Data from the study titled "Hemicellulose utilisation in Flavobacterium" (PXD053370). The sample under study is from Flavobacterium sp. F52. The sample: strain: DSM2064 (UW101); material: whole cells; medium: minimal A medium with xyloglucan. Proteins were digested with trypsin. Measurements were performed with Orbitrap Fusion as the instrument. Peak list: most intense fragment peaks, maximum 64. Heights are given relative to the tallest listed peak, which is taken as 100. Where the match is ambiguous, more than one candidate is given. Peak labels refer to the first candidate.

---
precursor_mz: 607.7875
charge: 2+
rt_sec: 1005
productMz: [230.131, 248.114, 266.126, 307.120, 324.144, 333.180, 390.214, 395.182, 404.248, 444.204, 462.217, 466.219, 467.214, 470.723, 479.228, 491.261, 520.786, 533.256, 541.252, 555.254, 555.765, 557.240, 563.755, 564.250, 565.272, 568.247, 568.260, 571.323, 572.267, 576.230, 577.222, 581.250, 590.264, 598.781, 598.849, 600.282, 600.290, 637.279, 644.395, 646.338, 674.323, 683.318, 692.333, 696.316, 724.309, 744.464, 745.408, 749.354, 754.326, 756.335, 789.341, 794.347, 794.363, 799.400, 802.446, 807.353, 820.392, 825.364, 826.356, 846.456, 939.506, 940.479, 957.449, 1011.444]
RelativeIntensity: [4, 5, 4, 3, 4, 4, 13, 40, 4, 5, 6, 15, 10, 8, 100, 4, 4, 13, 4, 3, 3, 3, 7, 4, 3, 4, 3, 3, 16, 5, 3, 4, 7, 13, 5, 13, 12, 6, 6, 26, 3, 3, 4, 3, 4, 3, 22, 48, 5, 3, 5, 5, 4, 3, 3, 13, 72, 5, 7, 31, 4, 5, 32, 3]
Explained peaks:
m/z 230.131: a2
m/z 266.126: internal HAG
m/z 324.144: internal WH
m/z 390.214: y3
m/z 395.182: b3
m/z 466.219: b4
m/z 479.228: y9++
m/z 491.261: y4
m/z 563.755: y10-NH3++
m/z 572.267: y10++
m/z 598.781: parent-H2O++
m/z 637.279: b6
m/z 674.323: y6-H2O
m/z 692.333: y6
m/z 696.316: a7
m/z 724.309: b7
m/z 749.354: y7
m/z 807.353: b8-H2O
m/z 820.392: y8
m/z 825.364: b8
m/z 957.449: y9
m/z 1011.444: b9
ID: AWHAGNSTWGK
ID confidence: 0.99
Could also be: none
Chemical formula: C55H75N17O15
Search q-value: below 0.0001